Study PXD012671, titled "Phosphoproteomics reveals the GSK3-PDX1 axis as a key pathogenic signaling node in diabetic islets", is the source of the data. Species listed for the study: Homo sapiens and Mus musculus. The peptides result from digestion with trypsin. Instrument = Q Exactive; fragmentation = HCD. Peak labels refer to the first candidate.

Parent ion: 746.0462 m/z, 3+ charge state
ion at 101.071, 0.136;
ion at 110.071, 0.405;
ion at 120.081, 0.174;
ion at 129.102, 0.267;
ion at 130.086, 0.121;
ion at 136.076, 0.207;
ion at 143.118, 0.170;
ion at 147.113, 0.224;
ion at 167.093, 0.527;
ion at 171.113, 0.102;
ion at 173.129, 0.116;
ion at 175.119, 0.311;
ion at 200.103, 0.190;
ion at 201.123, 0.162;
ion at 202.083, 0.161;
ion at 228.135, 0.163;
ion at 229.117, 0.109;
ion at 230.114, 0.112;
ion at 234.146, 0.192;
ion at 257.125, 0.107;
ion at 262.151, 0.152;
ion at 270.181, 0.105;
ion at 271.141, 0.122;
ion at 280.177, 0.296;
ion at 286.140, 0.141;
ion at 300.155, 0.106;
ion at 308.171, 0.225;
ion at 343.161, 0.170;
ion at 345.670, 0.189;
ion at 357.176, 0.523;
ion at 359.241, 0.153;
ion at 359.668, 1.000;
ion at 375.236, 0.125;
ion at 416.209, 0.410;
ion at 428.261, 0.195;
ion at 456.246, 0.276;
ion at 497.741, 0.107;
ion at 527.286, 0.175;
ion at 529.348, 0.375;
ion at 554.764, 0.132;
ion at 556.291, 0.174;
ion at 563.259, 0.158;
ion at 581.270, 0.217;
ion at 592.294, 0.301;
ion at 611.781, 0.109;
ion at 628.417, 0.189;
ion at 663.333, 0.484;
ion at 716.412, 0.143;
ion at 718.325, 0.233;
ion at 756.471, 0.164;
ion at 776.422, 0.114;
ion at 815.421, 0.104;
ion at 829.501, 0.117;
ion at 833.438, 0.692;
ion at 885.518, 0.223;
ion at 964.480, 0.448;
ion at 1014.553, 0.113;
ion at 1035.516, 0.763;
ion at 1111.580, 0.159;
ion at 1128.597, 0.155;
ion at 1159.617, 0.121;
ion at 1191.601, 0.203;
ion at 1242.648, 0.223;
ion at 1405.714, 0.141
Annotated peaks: 175.119 is y1 +R, 359.241 is y3 +AI, 529.348 is y5 +GL, 628.417 is y6 +V, 756.471 is y7 +Q, 885.518 is y8 +E, 1014.553 is y9 +E, 1128.597 is y10 +N, 1242.648 is y11 +N, 1405.714 is y12 +Y, 308.171 is b2 +H(cam)I, 581.270 is b5 +DSA, 718.325 is b6 +H, 359.668 is b6^2+, 416.209 is b7^2+ +L, 497.741 is b8^2+ +Y, 554.764 is b9^2+ +N, 611.781 is b10^2+ +N, 1111.580 is y10-NH3, 556.291 is y10-NH3^2+, 563.259 is b5-H2O, 167.093 is a1, 280.177 is a2, 143.118 is internal GL-CO, 171.113 is internal GL, 201.123 is internal ID-CO, 228.135 is internal QV, 229.117 is internal ID, 270.181 is internal VGL, 357.176 is internal EQV, 101.071 is Q immonium, 110.071 is H immonium, 136.076 is Y immonium
Leading candidate: H(cam)IDSAHLYNNEEQVGLAIR
Confidence: 0.45
Alternative assignments: (cam)-HIDSAHLYNNEEQVGLAIR [0.20]; something unlisted [0.35]
Precursor neutral mass: 2235.117 Da